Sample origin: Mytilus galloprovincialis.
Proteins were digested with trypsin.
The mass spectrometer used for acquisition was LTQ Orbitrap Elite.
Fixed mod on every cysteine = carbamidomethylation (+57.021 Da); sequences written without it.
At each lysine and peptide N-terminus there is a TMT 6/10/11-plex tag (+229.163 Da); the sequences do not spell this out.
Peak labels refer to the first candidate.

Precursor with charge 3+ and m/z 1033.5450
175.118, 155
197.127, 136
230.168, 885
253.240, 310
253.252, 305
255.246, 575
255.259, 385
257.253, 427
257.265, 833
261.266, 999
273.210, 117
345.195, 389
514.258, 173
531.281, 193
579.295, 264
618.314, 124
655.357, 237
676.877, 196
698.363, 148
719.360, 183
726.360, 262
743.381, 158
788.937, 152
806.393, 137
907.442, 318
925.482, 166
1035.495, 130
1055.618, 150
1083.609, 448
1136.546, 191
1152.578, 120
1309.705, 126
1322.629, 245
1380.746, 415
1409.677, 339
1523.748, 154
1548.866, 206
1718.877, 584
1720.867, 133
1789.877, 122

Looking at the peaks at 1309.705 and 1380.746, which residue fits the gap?
Delta = 71.041; match: alanine (A) (residue mass 71.037).

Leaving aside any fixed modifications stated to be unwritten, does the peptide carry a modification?
The answer is no.

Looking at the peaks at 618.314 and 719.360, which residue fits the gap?
Here the gap is 101.046, a match for threonine (T) with its residue mass of 101.048.

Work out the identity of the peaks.
tag ion 230.168
y17 1718.877
b5 1083.609
b8 1380.746
b1 345.195
y14 1409.677
y9 907.442
b3 579.295
b4 726.360
y13 1322.629
b7++ 655.357
y5 531.281
y11 1136.546
y7 719.360
y5-NH3 514.258
y1 175.118
b10++ 788.937
a5 1055.618
a4 698.363
y8 806.393
internal PV 197.127
y10 1035.495
b7 1309.705
y6 618.314

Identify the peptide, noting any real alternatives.
* DFSFKPEAPVLSSVTQTSTSPTASR | high

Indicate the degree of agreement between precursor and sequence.
The theoretical value, m/z 1033.5519, yields a relative error of -6.6 ppm.

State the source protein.
Small subunit ribosomal protein S36 (MGAL_10B054057, A0A8B6EXV5), residues 27 to 51.

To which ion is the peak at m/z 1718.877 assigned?
For m/z 1718.877, the assignment is y17: the last 17 residues (PVLSSVTQTSTSPTASR), charge 1+.